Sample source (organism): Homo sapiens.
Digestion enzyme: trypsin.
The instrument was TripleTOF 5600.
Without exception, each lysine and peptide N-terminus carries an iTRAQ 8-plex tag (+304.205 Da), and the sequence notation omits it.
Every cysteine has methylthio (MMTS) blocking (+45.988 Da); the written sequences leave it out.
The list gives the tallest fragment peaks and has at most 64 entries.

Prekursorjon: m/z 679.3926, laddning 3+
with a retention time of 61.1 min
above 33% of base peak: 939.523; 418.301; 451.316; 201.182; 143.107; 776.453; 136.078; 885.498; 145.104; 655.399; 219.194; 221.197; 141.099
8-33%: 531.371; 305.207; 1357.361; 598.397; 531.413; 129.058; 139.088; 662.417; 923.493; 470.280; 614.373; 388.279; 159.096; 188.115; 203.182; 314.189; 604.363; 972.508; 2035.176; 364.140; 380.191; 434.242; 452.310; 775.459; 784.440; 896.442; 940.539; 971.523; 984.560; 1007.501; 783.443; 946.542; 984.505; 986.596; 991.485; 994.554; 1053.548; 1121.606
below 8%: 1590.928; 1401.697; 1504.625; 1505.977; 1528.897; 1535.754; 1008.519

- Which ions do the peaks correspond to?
  451.316 (y1), 598.397 (y2), 655.399 (y3), 784.440 (y4), 885.498 (y5), 984.560 (y6), 418.301 (b1), 531.371 (b2), 662.417 (b3), 776.453 (b4), 939.523 (b5), 434.242 (y5-H2O^2+), 136.078 (imm. Y)

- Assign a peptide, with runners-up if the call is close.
  LIMNYLVTEGFK
Match confidence: almost certain, 99%

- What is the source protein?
  Glucose-induced degradation protein 8 homolog (GID8, Q9NWU2), residues 32 to 43.

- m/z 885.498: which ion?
  m/z 885.498 is assigned as y5, that is, the last 5 residues (TEGFK), charge 1+.

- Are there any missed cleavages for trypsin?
  No, none.

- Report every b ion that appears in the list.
  b1, b2, b3, b4 and b5.